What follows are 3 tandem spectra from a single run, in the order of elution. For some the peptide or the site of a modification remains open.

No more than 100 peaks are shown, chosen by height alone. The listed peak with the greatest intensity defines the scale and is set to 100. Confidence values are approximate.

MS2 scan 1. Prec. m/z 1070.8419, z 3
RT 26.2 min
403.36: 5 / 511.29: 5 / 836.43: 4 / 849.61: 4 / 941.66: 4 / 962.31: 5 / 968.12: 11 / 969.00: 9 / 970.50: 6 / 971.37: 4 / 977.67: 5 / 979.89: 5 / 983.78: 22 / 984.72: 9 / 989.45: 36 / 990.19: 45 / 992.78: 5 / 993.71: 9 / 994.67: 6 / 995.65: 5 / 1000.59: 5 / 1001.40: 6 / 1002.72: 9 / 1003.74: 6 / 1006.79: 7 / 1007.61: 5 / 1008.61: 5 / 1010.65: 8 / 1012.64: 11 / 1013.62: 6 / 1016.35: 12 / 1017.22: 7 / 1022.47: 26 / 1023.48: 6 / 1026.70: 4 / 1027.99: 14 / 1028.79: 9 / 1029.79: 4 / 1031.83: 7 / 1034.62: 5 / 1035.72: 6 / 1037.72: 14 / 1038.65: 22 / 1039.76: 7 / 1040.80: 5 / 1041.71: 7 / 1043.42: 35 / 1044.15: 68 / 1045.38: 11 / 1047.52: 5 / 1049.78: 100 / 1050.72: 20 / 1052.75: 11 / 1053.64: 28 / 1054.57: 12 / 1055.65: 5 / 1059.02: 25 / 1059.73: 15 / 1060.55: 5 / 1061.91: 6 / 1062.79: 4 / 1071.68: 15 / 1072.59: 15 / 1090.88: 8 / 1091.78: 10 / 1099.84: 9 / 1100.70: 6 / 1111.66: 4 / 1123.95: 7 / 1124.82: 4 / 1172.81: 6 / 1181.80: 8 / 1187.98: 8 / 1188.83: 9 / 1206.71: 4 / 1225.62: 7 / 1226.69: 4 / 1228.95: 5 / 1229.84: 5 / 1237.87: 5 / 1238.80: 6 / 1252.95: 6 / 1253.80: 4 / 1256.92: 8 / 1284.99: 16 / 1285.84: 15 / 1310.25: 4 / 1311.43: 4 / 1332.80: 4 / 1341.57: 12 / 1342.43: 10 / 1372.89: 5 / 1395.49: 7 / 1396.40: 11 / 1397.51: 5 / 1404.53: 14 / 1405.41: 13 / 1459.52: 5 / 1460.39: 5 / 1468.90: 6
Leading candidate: EDGNILGHKLEYNYNSHN[+0.9840]VYIM[+15.9949]ADKQK - 0.40; alternatively EDGNILGHKLEYNYN[+0.9840]SHNVYIM[+15.9949]ADKQK - 0.30; alternatively EDGNILGHKLEYN[+0.9840]YNSHNVYIM[+15.9949]ADKQK - 0.20
Annotated peaks (first sequence): 989.45 [y25+++]; 1284.99 [y21++]; 1404.53 [b24++]; 1027.99 [y26+++]; 1341.57 [y22++]; 1012.64 [y8]; 1099.84 [b19++]; 1256.92 [y20++]; 1013.62 [y8 isotope]; 403.36 [y3]; 1206.71 [b11]; 836.43 [b8]; 1111.66 [y9]

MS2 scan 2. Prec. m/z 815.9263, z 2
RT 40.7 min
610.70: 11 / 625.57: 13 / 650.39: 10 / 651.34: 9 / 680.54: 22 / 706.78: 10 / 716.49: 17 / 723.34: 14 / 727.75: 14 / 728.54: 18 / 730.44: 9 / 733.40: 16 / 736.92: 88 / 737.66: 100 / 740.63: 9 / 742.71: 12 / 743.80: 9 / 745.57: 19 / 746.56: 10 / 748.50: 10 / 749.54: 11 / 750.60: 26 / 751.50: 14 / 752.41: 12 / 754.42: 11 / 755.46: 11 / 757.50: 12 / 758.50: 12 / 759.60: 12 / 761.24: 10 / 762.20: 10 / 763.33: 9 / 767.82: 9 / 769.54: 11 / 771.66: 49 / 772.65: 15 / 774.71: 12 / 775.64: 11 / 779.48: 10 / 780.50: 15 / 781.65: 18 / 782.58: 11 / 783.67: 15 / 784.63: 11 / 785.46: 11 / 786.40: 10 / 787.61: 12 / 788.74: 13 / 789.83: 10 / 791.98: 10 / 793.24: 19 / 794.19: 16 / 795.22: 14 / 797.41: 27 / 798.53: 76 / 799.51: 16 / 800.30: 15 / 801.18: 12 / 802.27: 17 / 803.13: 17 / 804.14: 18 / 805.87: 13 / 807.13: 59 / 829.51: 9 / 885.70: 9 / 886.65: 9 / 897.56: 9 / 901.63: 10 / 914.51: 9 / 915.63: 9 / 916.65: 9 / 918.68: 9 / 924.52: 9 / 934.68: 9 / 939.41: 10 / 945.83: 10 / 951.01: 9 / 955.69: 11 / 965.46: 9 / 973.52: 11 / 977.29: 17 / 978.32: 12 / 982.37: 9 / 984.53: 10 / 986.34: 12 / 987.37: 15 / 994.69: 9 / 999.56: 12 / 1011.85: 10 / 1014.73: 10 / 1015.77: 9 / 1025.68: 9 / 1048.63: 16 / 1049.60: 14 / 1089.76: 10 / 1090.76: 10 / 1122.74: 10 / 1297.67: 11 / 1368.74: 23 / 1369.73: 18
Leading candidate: ATTPVIM[+15.9949]VGPGTGVAPF - 0.45
Annotated peaks: 807.13 [prec-H2O++]; 1368.74 [b15]; 745.57 [y8]; 1369.73 [b15 isotope]; 1048.63 [y11]; 1297.67 [b14]; 746.56 [y8 isotope]; 901.63 [y10]; 886.65 [b9]; 829.51 [b8]; 730.44 [b7]

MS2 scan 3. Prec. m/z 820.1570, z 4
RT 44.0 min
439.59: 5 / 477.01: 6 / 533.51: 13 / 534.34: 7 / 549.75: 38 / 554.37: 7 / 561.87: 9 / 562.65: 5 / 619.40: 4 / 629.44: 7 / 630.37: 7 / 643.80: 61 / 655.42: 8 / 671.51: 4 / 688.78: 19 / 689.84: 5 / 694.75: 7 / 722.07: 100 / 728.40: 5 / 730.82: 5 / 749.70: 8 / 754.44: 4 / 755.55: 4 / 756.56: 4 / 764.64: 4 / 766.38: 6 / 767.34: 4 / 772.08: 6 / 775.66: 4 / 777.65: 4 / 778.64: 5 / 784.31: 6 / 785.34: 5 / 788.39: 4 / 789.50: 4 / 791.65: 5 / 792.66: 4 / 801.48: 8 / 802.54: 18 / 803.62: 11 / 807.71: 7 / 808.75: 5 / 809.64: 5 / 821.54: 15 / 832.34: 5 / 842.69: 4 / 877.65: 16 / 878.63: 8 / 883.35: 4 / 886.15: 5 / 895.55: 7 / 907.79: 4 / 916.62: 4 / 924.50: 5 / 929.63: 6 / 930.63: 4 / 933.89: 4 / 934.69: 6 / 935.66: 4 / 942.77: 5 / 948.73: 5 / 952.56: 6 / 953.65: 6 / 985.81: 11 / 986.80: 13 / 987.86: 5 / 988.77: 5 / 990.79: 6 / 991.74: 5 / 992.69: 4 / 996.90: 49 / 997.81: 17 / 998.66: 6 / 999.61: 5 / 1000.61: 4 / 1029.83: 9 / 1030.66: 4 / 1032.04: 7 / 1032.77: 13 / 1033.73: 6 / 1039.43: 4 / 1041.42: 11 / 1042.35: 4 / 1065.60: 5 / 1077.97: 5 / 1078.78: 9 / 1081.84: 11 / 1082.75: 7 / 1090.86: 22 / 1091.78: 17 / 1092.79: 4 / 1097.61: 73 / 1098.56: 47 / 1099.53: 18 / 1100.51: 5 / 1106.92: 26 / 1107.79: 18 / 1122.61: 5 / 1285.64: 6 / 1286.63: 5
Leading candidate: M[+15.9949]KEIAEAYLGYPVTNAVITVPAYFNDSQR with an M+1 precursor - 0.50; alternatively M[+15.9949]KEIAEAYLGYPVTN[+0.9840]AVITVPAYFNDSQR - 0.20; alternatively M[+15.9949]KEIAEAYLGYPVTNAVITVPAYFN[+0.9840]DSQR - 0.05
Annotated peaks (first sequence): 1097.61 [y9]; 643.80 [b11++]; 996.90 [y18++]; 1098.56 [y9 isotope]; 549.75 [y9++]; 1106.92 [y20++]; 1090.86 [b20++]; 533.51 [b9++]; 1041.42 [b19++]; 1081.84 [b20-H2O++]; 561.87 [b10++]; 1285.64 [b11]; 952.56 [b8]; 766.38 [y6]; 1122.61 [b10]; 1065.60 [b9]; 1286.63 [b11 isotope]; 767.34 [y6 isotope]; 619.40 [y5]

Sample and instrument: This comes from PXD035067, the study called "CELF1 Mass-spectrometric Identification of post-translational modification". The sample derives from Homo sapiens. Recorded for this sample: strain: MCF-10A; material: cells, GFP-CELF1 immunoprecipitate gel band; genotype: overexpression of GFP-tagged wild-type CELF1; extract: trypsin digest. The protease used was trypsin. The mass spectrometer used was Orbitrap Fusion Lumos, with CID as the fragmentation method. Expect fragment mass errors of up to 0.5 m/z.